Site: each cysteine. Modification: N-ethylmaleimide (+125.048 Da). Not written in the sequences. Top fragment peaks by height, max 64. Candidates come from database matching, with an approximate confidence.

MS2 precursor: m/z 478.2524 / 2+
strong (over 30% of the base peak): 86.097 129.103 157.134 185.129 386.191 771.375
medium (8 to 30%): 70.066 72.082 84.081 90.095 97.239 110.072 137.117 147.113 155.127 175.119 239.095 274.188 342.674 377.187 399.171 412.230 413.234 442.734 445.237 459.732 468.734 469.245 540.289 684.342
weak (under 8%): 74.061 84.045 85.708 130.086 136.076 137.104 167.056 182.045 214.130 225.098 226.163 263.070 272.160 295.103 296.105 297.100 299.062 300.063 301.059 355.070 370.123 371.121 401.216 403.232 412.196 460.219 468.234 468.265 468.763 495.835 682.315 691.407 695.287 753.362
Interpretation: ALSGSHQ[+0.9840]VR (prob. 99%)
Chemical formula: C39H66N14O14
Calculated mass: 954.4883 Da
Source protein: Endoplasmic reticulum chaperone BiP (Hsc70-3, P29844)
Species: Drosophila melanogaster
Measured neutral mass: 954.490 Da
Matched peaks:
  157.134 a2
  771.375 y7
  386.191 y7++
  86.097 immonium L/I
  185.129 b2
  442.734 y8++
  684.342 y6
  469.245 precursor-H2O++
  175.119 y1
  110.072 immonium H
  274.188 y2
  342.674 y6++
  72.082 immonium V
  377.187 y7-H2O++
  540.289 y4
  225.098 internal-SH
  682.315 b7
  753.362 y7-H2O
  272.160 b3
  403.232 y3

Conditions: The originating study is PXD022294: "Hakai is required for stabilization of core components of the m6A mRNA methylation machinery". Sampled organism(s): Drosophila melanogaster. Sample details: strain: S2R+; material: cells; silac mix: Hakai knockdown (heavy) vs lacZ control knockdown (light), forward. The protease used was trypsin. MS2 spectra: HCD, acquired on Q Exactive Plus.